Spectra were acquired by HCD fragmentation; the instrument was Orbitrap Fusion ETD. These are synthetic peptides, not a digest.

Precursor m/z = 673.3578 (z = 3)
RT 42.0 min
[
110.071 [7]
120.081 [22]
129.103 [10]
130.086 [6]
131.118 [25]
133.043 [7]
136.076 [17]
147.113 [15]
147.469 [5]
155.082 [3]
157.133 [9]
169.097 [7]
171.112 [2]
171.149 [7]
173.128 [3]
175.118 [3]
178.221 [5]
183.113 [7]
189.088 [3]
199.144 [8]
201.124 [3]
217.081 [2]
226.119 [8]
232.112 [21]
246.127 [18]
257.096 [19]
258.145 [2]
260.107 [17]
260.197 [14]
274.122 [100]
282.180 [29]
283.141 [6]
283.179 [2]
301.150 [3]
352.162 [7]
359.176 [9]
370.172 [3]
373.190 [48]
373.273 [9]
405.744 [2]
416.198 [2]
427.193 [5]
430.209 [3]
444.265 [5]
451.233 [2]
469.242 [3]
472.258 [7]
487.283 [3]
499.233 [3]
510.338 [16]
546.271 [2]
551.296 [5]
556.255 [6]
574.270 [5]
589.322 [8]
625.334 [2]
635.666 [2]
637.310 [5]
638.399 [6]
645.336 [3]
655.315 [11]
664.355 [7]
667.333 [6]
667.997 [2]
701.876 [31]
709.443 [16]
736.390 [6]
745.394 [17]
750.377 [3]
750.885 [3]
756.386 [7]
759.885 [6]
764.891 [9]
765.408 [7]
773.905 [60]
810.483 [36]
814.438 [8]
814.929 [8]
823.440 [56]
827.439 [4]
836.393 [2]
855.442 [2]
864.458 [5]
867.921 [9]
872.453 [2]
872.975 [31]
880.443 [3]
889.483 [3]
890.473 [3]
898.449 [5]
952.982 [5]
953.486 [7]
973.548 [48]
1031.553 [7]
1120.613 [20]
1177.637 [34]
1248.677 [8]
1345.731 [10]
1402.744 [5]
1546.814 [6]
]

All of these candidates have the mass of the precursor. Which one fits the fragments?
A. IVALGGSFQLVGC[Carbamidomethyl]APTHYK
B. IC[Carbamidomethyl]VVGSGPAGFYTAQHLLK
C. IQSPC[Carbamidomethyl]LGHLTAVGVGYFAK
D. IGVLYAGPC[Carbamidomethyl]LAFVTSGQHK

Best fit: B
The matched b and y ions number 5 for A, 26 for B, 5 for C and 5 for D.

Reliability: 0.99
Identified fragments:
- b2, 274.12
- y15^2, 773.91
- y16^2, 823.44
- y8, 973.55
- b3, 373.19
- y7, 810.48
- y10, 1177.64
- y17^2, 872.98
- y13^2, 701.88
- immonium F, 120.08
- int C[Carbamidomethyl]V-CO, 232.11
- y9, 1120.61
- a2, 246.13
- y14^2, 745.39
- immonium Y, 136.08
- int C[Carbamidomethyl]V, 260.11
- y4, 510.34
- y6, 709.44
- y1, 147.11
- y2, 260.20
- b7-H2O, 655.32
- y1-H2O, 129.10
- y12, 1345.73
- y15-H2O^2, 764.89
- int C[Carbamidomethyl]VV, 359.18
- y10^2, 589.32
- int GPA, 226.12
- y16-H2O^2, 814.44
- y16-NH3^2, 814.93
- int VV, 199.14
- y11, 1248.68
- int VV-CO, 171.15
- immonium H, 110.07
- b4, 472.26
- y18^2+i, 953.49
- int PA, 169.10
- immonium C(cam), 133.04
- y12-H2O^2, 664.36
- int GPAG, 283.14
- y14-H2O^2, 736.39
- y15, 1546.81
- y1-NH3, 130.09
- y5, 638.40
- b10, 898.45
- y18^2, 952.98
- a4, 444.27
- y13, 1402.74
- y17-NH3^2, 864.46
- int TAQ, 301.15
- int GP, 155.08
- y8^2, 487.28
- b10-H2O, 880.44
- int C[Carbamidomethyl]VVG, 416.20
- y7^2, 405.74
- y18^3, 635.67